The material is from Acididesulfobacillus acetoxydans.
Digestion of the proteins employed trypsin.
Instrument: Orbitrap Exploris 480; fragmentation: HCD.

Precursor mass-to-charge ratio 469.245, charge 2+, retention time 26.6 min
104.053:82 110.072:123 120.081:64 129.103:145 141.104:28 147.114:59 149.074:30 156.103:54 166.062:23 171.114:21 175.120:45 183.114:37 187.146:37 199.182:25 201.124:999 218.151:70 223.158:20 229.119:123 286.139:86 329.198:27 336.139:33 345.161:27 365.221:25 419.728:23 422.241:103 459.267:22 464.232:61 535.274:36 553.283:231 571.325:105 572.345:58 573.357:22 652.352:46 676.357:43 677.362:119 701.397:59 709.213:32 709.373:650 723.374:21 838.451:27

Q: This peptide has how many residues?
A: 9 residues in total.

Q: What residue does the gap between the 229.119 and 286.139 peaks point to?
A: A difference of 57.020 is observed; it matches glycine (G), residue mass 57.021.

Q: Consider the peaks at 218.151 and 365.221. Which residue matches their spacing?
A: Gap: 147.070 | Match: phenylalanine (F) | Residue mass: 147.068

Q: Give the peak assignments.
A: imm. M (104.053), imm. F (120.081), y1-H2O (129.103), y1 (147.114), int. IG (171.114), a2 (201.124), y2 (218.151), b2 (229.119), b3 (286.139), int. MGF (336.139), int. GVMG (345.161), y3 (365.221), y4 (422.241), y5 (553.283), y6 (652.352), y7 (709.373)

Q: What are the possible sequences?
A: DIGVMGFAK (confidence 0.99)

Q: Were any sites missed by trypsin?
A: None were missed.